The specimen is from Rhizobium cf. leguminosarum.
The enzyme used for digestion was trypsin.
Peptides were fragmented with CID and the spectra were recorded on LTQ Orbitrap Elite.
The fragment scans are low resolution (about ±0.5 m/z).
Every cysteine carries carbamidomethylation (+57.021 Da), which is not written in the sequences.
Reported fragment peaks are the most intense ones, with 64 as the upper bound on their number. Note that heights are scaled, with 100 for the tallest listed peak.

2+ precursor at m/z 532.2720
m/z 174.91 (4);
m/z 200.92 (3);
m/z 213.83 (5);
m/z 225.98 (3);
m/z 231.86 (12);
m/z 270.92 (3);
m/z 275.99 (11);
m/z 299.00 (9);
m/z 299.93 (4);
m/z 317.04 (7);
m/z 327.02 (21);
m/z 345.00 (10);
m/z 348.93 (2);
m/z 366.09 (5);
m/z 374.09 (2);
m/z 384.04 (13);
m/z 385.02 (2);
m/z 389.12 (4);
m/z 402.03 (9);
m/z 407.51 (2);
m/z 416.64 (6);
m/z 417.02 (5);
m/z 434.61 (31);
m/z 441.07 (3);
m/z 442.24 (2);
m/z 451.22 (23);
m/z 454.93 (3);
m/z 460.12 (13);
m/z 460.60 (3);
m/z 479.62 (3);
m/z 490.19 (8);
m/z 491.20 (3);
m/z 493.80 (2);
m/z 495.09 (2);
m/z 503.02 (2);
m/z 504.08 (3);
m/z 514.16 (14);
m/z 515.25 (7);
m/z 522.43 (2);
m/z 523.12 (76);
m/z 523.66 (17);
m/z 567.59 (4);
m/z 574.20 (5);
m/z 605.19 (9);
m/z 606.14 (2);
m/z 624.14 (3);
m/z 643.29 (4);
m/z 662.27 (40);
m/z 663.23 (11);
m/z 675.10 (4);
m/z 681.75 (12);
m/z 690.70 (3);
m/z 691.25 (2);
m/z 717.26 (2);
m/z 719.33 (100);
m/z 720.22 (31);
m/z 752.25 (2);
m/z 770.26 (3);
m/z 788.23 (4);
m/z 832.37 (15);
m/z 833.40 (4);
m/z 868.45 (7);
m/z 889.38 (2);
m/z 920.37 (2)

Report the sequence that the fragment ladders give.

For the precursor at m/z 532.2720 in charge state 2+, the neutral mass is 1062.529 Da.

From the C-terminus, the y series, with water plus one proton (19.018) as its origin:
y1 174.91: +155.89 = R
y2 275.99: +101.08 = T
y3 389.12: +113.13 = L/I
y4 490.19: +101.07 = T
y5 605.19: +115.00 = D
y6 662.27: +57.08 = G
y7 719.33: +57.06 = G
y8 832.37: +113.04 = L/I
From the final y ion to the whole peptide (MH+): 231.17 = possibly A + C(+57.02)

b series from the N-terminal end, starting value H+ (1.007):
b 231.86: +230.85 = possibly A + C(+57.02)
b 345.00: +113.14 = L/I
b 402.03: +57.03 = G
b 574.20: +172.17 = possibly A + T, or D + G
b 675.10: +100.90 = T
b 788.23: +113.13 = L/I
b 889.38: +101.15 = T
Delta mass, final b ion to full peptide (MH+ minus water): 156.15 = R

Partial sequence: [230.85]LGGDTLTR. L stands for leucine or isoleucine, which have the same mass.

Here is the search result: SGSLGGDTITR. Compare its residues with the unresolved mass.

230.85 = SGS (calculated 231.086)
The whole peptide comes to 1062.531 Da, against 1062.529 measured.

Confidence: 0.99
Assigned peaks:
174.91 y(1)
231.86 b(3)
275.99 y(2)
317.04 a(4)
327.02 b(4)-H2O
345.00 b(4)
374.09 a(5)
384.04 b(5)-H2O
385.02 b(5)-H2O iso1
389.12 y(3)
402.03 b(5)
416.64 y(8)²⁺
441.07 b(6)-H2O
451.22 y(9)-H2O²⁺
460.12 y(9)²⁺
490.19 y(4)
491.20 y(4) iso1
523.12 parent-H2O²⁺
574.20 b(7)
605.19 y(5)
606.14 y(5) iso1
662.27 y(6)
663.23 y(6) iso1
675.10 b(8)
719.33 y(7)
720.22 y(7) iso1
770.26 b(9)-H2O
788.23 b(9)
832.37 y(8)
833.40 y(8) iso1
889.38 b(10)